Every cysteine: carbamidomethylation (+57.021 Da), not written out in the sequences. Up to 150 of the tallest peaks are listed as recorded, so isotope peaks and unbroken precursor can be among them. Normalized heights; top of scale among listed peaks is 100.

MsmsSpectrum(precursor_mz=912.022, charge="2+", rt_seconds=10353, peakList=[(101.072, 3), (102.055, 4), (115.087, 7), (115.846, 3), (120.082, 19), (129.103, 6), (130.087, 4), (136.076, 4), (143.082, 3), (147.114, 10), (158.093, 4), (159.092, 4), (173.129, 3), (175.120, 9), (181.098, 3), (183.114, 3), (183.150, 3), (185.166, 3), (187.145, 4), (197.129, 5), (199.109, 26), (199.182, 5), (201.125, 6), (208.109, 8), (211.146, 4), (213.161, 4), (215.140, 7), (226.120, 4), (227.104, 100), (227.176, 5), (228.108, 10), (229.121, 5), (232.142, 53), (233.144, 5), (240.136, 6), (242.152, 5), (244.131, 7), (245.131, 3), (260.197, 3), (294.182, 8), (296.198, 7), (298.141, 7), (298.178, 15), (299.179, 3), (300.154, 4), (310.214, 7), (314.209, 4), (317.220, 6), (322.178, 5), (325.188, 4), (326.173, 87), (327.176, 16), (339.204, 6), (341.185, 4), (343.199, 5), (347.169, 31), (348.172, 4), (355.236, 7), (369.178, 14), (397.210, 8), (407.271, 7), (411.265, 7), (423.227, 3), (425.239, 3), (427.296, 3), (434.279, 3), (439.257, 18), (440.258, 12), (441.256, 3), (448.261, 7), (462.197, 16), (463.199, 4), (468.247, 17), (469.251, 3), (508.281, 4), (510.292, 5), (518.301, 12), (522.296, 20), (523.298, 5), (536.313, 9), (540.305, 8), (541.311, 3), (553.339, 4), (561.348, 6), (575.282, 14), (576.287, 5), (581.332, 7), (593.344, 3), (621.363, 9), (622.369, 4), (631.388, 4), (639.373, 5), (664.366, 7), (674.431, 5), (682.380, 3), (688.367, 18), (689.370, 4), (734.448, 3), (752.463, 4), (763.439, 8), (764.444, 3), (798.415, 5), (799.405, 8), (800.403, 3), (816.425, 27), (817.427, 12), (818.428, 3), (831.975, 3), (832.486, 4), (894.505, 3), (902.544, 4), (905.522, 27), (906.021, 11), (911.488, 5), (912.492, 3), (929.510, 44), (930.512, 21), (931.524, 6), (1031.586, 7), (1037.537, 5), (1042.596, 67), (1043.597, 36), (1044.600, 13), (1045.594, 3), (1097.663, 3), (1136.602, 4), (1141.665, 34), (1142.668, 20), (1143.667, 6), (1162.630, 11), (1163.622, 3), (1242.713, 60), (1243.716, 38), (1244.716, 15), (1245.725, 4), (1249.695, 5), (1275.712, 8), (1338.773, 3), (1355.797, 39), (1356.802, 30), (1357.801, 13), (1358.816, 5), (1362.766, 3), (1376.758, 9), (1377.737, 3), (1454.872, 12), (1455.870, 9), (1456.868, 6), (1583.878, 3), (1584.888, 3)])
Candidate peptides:
* AAPEVLTVLLQILDDGR, probability 99%
Backbone bonds with an ion: 15 of 16 | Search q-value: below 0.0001 | Protein match: Chaperone ATPase (HSP104, A0A1D8PTP9) | Location: 688-704 | Order not fixed by the main ion series: none
Marked peaks:
101.072  imm. Q
102.055  imm. E
115.087  a2
143.082  b2
158.093  y1-NH3
173.129  internal TV-CO
175.120  y1
183.114  internal TV-H2O
185.166  internal VL-CO
187.145  internal LT-CO
197.129  internal LT-H2O
199.109  internal PE-CO
199.182  internal LL-CO
201.125  internal TV
213.161  internal VL
215.140  internal LT
227.104  internal PE
227.176  internal LL
228.108  internal PE M+1
229.121  internal EV
232.142  y2
233.144  y2 M+1
240.136  b3
242.152  internal LQ
296.198  internal VLT-H2O
298.141  internal APE
314.209  internal VLT
326.173  internal PEV
327.176  internal PEV M+1
341.185  a4
347.169  y3
348.172  y3 M+1
355.236  internal LLQ
369.178  b4
397.210  internal APEV
427.296  internal LTVL
439.257  internal PEVL
462.197  y4
463.199  y4 M+1
468.247  b5
469.251  b5 M+1
540.305  internal PEVLT
541.311  internal PEVLT M+1
553.339  a6
575.282  y5
576.287  y5 M+1
581.332  b6
639.373  internal PEVLTV
664.366  b7-H2O
682.380  b7
688.367  y6
689.370  y6 M+1
763.439  b8-H2O
764.444  b8-H2O M+1
798.415  y7-H2O
799.405  y7-NH3
800.403  y7-NH3 M+1
816.425  y7
817.427  y7 M+1
818.428  y7 M+2
831.975  y15-H2O++
929.510  y8
930.512  y8 M+1
931.524  y8 M+2
1042.596  y9
1043.597  y9 M+1
1044.600  y9 M+2
1045.594  y9 M+3
1141.665  y10
1142.668  y10 M+1
1143.667  y10 M+2
1242.713  y11
1243.716  y11 M+1
1244.716  y11 M+2
1245.725  y11 M+3
1338.773  y12-NH3
1355.797  y12
1356.802  y12 M+1
1357.801  y12 M+2
1358.816  y12 M+3
1454.872  y13
1455.870  y13 M+1
1456.868  y13 M+2

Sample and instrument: The specimen is from Candida albicans. The proteins had been digested by trypsin. Run on LTQ Orbitrap Elite, fragmented with HCD.